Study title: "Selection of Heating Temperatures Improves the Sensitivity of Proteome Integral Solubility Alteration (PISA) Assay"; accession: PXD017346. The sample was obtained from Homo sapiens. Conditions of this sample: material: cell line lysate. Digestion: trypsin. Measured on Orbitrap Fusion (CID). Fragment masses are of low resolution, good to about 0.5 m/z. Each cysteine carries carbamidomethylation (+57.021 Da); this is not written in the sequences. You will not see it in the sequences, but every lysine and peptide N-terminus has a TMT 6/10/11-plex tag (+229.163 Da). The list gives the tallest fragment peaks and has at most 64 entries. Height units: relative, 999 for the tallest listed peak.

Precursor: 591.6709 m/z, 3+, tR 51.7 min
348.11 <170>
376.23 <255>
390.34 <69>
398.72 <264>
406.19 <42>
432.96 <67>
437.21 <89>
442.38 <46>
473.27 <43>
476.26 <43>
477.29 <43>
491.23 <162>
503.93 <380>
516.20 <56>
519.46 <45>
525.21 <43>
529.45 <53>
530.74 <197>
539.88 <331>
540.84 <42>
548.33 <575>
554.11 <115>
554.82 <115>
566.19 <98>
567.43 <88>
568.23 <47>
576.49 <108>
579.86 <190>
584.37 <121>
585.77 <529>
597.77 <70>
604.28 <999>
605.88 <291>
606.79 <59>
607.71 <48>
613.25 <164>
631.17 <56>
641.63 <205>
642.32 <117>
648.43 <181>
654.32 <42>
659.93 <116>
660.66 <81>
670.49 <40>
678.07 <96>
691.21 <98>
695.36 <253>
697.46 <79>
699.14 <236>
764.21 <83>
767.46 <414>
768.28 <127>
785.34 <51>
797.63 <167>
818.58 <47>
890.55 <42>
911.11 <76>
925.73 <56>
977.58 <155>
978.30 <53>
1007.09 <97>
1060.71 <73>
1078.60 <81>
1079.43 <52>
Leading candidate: FNYLPITFGDK
Confidence in the match: confident
Close rivals: none
Molecular formula: C80[13C]8H131N15[15N]2O21 | Theoretical neutral mass: 1771.9915 Da | Mass error: -0.3 ppm | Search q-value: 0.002 | Species: Homo sapiens | Measured neutral mass: 1771.991 Da | Specificity: one end was not made by the enzyme | Stretches of unproven order: F1-Y3, G9-D10
Fragment assignments:
604.28,b(8)-H2O 2+
548.33,y(3)
585.77,precursor-H2O 3+
767.46,b(4)
503.93,y(7) 2+
539.88,b(7) 2+
398.72,y(5) 2+
376.23,y(1)
695.36,y(4)
530.74,b(7)-H2O 2+
613.25,b(8) 2+
491.23,y(2) or b(2)
977.58,b(6)
768.28,b(4) M+1
642.32,y(9) 2+ or b(9) 2+
1078.60,b(7)
432.96,b(5) 2+
1079.43,b(7) M+1
654.32,b(3)